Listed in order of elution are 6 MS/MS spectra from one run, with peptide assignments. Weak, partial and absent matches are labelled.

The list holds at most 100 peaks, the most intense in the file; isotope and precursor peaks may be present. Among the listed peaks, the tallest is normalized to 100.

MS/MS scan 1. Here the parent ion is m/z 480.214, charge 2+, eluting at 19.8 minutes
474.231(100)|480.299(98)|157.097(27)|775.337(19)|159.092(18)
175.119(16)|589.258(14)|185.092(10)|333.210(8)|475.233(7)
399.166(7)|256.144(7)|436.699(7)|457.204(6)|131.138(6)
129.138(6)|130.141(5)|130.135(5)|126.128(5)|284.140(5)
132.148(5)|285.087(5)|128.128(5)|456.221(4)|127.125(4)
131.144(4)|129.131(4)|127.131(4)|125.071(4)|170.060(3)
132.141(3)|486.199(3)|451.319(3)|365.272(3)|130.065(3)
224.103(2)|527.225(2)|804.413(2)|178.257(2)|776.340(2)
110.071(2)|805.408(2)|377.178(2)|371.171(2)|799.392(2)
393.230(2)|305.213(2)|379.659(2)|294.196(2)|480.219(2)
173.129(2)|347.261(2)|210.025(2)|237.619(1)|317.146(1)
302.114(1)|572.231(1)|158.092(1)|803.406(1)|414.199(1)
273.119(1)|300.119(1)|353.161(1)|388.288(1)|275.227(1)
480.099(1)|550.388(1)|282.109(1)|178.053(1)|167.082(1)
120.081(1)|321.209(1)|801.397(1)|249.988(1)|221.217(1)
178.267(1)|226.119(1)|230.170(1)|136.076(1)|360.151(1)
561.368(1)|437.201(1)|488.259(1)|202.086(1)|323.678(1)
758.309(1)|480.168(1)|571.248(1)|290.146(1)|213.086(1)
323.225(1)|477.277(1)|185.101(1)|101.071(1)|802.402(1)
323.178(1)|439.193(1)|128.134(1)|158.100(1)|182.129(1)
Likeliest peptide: SPWDPSDR [0.99]
Protein's organism: Mus musculus
What each peak is: 126.128 reporter ion, 127.125 reporter ion, 127.131 reporter ion, 128.128 reporter ion, 128.134 reporter ion, 129.131 reporter ion, 129.138 reporter ion, 130.135 reporter ion, 130.141 reporter ion, 131.138 reporter ion, 131.144 reporter ion, 132.141 reporter ion, 132.148 reporter ion, 157.097 a2, 158.092 y1-NH3, 158.100 a2 M+1, 159.092 W immonium, 167.082 b2-H2O, 175.119 y1, 185.092 b2, 213.086 int. DP, 237.619 y4^2, 256.144 int. PW-CO, 273.119 y2-NH3, 282.109 int. DPS-H2O, 284.140 int. PW, 290.146 y2, 300.119 int. DPS, 302.114 int. WD, 353.161 b3-H2O, 360.151 y3-NH3, 371.171 b3, 377.178 y3, 379.659 y6-NH3^2, 399.166 int. PWD, 436.699 y7^2, 437.201 y7^2 M+1, 456.221 y4-H2O, 457.204 y4-NH3, 474.231 y4, 475.233 y4 M+1, 480.219 p^2, 486.199 b4, 571.248 y5-H2O, 572.231 y5-NH3, 589.258 y5, 758.309 y6-NH3, 775.337 y6, 776.340 y6 M+1

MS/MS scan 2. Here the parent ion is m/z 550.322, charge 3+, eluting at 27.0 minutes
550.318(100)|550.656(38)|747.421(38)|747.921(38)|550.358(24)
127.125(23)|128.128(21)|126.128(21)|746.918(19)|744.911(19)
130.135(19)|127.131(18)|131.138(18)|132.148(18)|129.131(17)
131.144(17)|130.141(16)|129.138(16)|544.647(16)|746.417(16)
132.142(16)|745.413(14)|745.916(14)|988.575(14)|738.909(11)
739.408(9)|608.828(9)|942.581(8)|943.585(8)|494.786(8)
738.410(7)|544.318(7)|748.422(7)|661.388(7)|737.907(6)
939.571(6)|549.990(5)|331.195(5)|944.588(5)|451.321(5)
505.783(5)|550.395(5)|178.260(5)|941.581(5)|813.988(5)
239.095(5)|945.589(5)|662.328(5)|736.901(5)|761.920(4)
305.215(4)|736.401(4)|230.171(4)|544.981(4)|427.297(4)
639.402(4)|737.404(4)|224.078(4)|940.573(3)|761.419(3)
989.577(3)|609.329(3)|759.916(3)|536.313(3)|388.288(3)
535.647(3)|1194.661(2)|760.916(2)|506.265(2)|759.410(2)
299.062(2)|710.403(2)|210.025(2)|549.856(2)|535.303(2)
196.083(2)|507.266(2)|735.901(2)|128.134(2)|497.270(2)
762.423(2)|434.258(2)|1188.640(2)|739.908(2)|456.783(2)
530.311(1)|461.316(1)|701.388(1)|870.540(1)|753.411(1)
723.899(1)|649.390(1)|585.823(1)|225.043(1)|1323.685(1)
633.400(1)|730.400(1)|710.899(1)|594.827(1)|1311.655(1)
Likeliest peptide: (+304.21)-RAEVLDSTK(+304.21) + a sodium ion in place of a proton (+21.982 Da) (site open) [0.90]
Protein's organism: Mus musculus
What each peak is: 126.128 reporter ion, 127.125 reporter ion, 127.131 reporter ion, 128.128 reporter ion, 128.134 reporter ion, 129.131 reporter ion, 129.138 reporter ion, 130.135 reporter ion, 130.141 reporter ion, 131.138 reporter ion, 131.144 reporter ion, 132.142 reporter ion, 132.148 reporter ion, 305.215 intact tag, 451.321 y1, 461.316 b1, 494.786 y6^2, 497.270 b6-NH3^2, 505.783 b6^2, 544.318 p-H2O^3, 544.647 p-NH3^3, 544.981 p-NH3^3 M+1, 550.318 p^3, 550.656 p^3 M+1, 585.823 y8-H2O^2, 594.827 y8^2, 633.400 a3, 639.402 y3, 661.388 b3, 988.575 y6, 989.577 y6 M+1, 1188.640 y8

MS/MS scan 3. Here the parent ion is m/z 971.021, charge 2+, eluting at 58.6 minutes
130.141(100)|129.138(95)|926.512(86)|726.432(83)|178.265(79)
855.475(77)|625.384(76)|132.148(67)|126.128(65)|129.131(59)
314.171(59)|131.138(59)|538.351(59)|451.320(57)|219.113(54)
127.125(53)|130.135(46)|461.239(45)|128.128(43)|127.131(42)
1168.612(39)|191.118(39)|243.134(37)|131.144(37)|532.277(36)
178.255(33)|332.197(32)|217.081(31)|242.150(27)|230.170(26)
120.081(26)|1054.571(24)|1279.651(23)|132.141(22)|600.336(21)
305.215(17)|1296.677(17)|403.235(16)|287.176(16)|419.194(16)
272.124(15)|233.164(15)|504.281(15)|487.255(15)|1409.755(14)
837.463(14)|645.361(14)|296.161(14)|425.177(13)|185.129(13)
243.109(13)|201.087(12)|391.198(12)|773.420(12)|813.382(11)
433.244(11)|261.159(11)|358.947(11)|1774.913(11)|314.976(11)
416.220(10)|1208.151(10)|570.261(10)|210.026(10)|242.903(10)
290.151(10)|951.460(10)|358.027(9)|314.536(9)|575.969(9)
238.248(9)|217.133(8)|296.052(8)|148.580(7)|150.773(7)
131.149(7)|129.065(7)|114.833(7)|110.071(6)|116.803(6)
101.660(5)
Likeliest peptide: AFLEALQNQAETSSK(+304.21) [0.99]
Protein's organism: Mus musculus
What each peak is: 120.081 F immonium, 126.128 reporter ion, 127.125 reporter ion, 127.131 reporter ion, 128.128 reporter ion, 129.131 reporter ion, 129.138 reporter ion, 130.135 reporter ion, 130.141 reporter ion, 131.138 reporter ion, 131.144 reporter ion, 131.149 reporter ion, 132.141 reporter ion, 132.148 reporter ion, 185.129 int. AL, 191.118 a2, 201.087 int. EA, 219.113 b2, 233.164 int. FL-CO, 242.150 int. LQ, 243.109 int. QN, 243.134 int. LE, 261.159 int. FL, 296.161 int. LEA-H2O, 305.215 intact tag, 314.171 int. LEA, 332.197 b3, 433.244 a4, 451.320 y1, 461.239 b4, 504.281 a5, 532.277 b5, 538.351 y2, 625.384 y3, 645.361 b6, 726.432 y4, 773.420 b7, 837.463 y5-H2O, 855.475 y5, 926.512 y6, 1054.571 y7, 1168.612 y8, 1279.651 y9-NH3, 1296.677 y9, 1409.755 y10

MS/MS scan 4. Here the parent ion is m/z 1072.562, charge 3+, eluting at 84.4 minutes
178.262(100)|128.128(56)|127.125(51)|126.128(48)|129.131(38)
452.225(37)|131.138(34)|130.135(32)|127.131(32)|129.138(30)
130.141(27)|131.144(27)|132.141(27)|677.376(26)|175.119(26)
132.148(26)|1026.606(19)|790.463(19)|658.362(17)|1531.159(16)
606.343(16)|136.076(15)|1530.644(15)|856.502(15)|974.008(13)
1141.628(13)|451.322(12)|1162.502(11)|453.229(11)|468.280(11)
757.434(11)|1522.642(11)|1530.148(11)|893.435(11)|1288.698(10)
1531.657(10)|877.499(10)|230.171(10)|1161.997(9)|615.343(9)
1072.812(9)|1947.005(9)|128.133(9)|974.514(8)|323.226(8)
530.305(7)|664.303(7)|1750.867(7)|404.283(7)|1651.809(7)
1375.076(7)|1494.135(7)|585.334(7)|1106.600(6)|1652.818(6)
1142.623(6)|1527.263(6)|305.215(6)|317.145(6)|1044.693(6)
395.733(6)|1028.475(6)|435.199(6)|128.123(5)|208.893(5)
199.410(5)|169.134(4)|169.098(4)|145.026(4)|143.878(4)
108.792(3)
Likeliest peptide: (+304.21)-VSDAISTQYPVVD(-18.01)HEFDAVVVGAGGAGLR [0.55]; (+304.21)-VSDAISTQYPVVDHE(-18.01)FDAVVVGAGGAGLR [0.30]
Protein's organism: Mus musculus
What each peak is, assuming the first: 126.128 reporter ion, 127.125 reporter ion, 127.131 reporter ion, 128.123 reporter ion, 128.128 reporter ion, 128.133 reporter ion, 129.131 reporter ion, 129.138 reporter ion, 130.135 reporter ion, 130.141 reporter ion, 131.138 reporter ion, 131.144 reporter ion, 132.141 reporter ion, 132.148 reporter ion, 136.076 Y immonium, 175.119 y1, 305.215 intact tag, 317.145 int. STQ, 404.283 b1, 530.305 y6, 606.343 b3, 658.362 y8, 677.376 b4, 757.434 y9, 790.463 b5, 856.502 y10, 877.499 b6, 974.008 y20^2, 974.514 y20^2 M+1, 1026.606 y12, 1106.600 b8, 1141.628 y13, 1142.623 y13 M+1, 1288.698 y14, 1651.809 y17, 1652.818 y17 M+1, 1750.867 y18, 1947.005 y20

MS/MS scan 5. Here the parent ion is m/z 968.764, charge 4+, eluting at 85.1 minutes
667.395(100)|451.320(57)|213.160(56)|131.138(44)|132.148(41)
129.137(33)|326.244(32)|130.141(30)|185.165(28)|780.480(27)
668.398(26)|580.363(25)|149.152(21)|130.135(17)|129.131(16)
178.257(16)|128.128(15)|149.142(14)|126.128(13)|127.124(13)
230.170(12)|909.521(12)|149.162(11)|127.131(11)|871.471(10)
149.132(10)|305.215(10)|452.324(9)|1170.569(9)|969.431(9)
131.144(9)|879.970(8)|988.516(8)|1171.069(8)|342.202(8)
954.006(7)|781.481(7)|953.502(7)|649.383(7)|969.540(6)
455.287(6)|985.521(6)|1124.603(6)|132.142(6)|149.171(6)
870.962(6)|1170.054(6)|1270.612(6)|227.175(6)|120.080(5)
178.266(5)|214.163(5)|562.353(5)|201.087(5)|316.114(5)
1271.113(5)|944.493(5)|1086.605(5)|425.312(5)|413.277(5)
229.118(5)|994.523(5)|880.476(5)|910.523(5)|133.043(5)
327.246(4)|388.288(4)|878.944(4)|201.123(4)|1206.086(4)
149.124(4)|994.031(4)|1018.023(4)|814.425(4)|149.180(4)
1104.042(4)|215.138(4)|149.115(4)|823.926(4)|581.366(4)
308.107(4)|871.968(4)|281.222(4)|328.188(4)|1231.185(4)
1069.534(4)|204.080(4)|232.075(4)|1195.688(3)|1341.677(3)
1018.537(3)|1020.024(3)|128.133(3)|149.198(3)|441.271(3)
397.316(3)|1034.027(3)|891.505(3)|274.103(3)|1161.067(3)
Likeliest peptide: VLIVEPEGIK(+304.21)QEHTFSSLFC(+57.02)ASDAEISEK(+304.21) [0.90]
Protein's organism: Mus musculus
What each peak is: 120.080 F immonium, 126.128 reporter ion, 127.124 reporter ion, 127.131 reporter ion, 128.128 reporter ion, 128.133 reporter ion, 129.131 reporter ion, 129.137 reporter ion, 130.135 reporter ion, 130.141 reporter ion, 131.138 reporter ion, 131.144 reporter ion, 132.142 reporter ion, 132.148 reporter ion, 133.043 C(cam) immonium, 185.165 a2, 201.087 int. AE, 201.123 int. SL, 204.080 int. C(+57.02)A-CO, 213.160 b2, 214.163 b2 M+1, 227.175 int. LI, 229.118 int. VE, 232.075 int. C(+57.02)A, 274.103 int. ASD, 305.215 intact tag, 308.107 int. FC(+57.02), 316.114 int. DAE, 326.244 b3, 327.246 b3 M+1, 342.202 int. IVE, 397.316 a4, 425.312 b4, 451.320 y1, 452.324 y1 M+1, 455.287 int. LIVE, 562.353 y2-H2O, 580.363 y2, 581.366 y2 M+1, 649.383 y3-H2O, 667.395 y3, 668.398 y3 M+1, 780.480 y4, 781.481 y4 M+1, 891.505 y5-H2O, 909.521 y5, 910.523 y5 M+1, 988.516 b24^3

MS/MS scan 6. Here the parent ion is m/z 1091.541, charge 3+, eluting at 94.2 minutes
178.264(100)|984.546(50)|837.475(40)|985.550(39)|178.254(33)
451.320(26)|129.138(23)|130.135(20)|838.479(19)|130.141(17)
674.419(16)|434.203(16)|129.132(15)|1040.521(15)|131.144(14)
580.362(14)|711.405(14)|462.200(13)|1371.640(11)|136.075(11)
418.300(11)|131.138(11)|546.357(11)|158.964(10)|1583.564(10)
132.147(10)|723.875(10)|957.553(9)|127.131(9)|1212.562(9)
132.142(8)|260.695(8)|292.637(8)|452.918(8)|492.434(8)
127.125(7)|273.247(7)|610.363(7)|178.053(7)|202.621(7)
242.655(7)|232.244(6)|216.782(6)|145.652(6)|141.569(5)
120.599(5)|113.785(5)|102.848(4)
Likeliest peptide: (+304.21)-IQQYFPSNYVEDISAGDAEEMEK(+304.21) at M+1 [0.90]
Protein's organism: Mus musculus
What each peak is: 127.125 reporter ion, 127.131 reporter ion, 129.132 reporter ion, 129.138 reporter ion, 130.135 reporter ion, 130.141 reporter ion, 131.138 reporter ion, 131.144 reporter ion, 132.142 reporter ion, 132.147 reporter ion, 136.075 Y immonium, 418.300 b1, 451.320 y1, 462.200 int. PSNY, 546.357 b2, 580.362 y2, 674.419 b3, 711.405 y3, 837.475 b4, 838.479 b4 M+1, 984.546 b5, 985.550 b5 M+1, 1040.521 y6, 1212.562 y8

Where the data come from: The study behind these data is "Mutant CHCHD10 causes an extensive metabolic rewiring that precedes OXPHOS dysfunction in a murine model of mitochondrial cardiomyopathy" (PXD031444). Sample species: Mus musculus. Protease: trypsin. The instrument was Orbitrap Fusion Lumos, and the fragmentation method was HCD.